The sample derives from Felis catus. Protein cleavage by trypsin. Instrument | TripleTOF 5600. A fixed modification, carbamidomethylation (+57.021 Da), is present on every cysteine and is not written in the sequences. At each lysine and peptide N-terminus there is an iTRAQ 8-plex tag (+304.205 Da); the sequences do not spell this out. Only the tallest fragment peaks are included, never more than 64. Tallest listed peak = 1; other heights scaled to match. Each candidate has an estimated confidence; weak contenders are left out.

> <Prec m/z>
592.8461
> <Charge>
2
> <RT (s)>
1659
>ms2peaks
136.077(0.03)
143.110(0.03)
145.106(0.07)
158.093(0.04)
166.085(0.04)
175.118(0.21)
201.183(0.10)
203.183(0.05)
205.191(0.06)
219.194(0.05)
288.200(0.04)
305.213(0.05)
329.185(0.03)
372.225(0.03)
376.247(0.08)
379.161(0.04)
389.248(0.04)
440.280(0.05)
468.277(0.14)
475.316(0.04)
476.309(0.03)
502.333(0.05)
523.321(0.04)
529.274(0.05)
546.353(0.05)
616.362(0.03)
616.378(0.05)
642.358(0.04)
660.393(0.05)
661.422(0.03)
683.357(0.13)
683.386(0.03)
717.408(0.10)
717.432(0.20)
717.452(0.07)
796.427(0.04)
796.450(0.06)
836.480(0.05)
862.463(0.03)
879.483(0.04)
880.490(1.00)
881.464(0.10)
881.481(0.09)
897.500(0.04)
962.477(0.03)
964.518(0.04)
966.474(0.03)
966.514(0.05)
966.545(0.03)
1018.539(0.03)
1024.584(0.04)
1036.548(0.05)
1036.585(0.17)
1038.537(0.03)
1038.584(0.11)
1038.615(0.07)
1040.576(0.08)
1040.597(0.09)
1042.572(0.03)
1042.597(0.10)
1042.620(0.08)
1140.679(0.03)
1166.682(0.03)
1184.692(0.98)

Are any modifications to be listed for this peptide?
Negative.

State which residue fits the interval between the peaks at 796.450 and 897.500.
A difference of 101.050 is observed; it matches threonine (T), residue mass 101.048.

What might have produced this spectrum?
1) YTNLTLR - 0.99

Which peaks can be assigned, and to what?
imm(Y) 136.077
y1-NH3 158.093
y1 175.118
y2 288.200
intact tag 305.213
y3-NH3 372.225
y3 389.248
a1 440.280
b1 468.277
y4 502.333
y5 616.378
b3 683.357
y6 717.432
b4 796.450
b5-H2O 879.483
b5 897.500
prec 1184.692